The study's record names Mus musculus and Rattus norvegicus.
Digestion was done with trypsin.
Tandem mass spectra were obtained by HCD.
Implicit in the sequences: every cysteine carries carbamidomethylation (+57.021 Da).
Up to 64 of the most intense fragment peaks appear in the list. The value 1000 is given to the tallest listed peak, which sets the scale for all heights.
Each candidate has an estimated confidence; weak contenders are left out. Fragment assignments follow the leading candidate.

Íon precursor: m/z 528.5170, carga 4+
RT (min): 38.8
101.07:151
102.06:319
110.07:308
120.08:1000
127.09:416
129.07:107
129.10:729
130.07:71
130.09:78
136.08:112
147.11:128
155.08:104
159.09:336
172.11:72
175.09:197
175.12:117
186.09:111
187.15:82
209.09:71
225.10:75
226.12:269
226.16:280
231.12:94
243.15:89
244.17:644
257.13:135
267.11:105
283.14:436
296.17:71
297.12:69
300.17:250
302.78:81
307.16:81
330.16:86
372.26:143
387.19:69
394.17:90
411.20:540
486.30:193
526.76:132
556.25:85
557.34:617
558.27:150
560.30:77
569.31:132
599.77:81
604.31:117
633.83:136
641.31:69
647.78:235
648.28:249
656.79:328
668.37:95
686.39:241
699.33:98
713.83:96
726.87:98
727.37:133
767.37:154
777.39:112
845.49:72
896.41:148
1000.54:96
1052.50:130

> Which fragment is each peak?
y_1 = 147.11; y_2 = 244.17; y_3 = 372.26; y_4 = 486.30; y_5 = 557.34; y_6 = 686.39; y_9 = 1000.54; y_10²⁺ = 569.31; y_11²⁺ = 633.83; y_12²⁺ = 726.87; y_13²⁺ = 777.39; b_2 = 155.08; b_3 = 283.14; b_4 = 411.20; b_5 = 558.27; b_9²⁺ = 556.25; b_10²⁺ = 599.77; b_11²⁺ = 656.79; y_1-H2O = 129.10; y_1-NH3 = 130.09; y_2-H2O = 226.16; y_6-H2O = 668.37; y_10-H2O²⁺ = 560.30; b_4-NH3 = 394.17; b_6-H2O = 641.31; b_11-H2O²⁺ = 647.78; b_11-NH3²⁺ = 648.28; a_2 = 127.09; int GQ = 186.09; int HS = 225.10; int NK = 243.15; int QQ = 257.13; int EH = 267.11; Imm-Q = 101.07; Imm-E = 102.06; Imm-H = 110.07; Imm-F = 120.08; Imm-W = 159.09; y_12²⁺ M+1 = 727.37

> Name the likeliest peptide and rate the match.
* PGQQFTWEHSNLEANKPK (99%)

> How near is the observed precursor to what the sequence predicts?
The calculated value is m/z 528.5131, and the resulting error is +7.4 ppm.

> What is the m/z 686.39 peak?
The ion y_6 gives the peak at m/z 686.39; it corresponds to the last 6 residues (EANKPK), charge 1+.

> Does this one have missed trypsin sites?
Zero.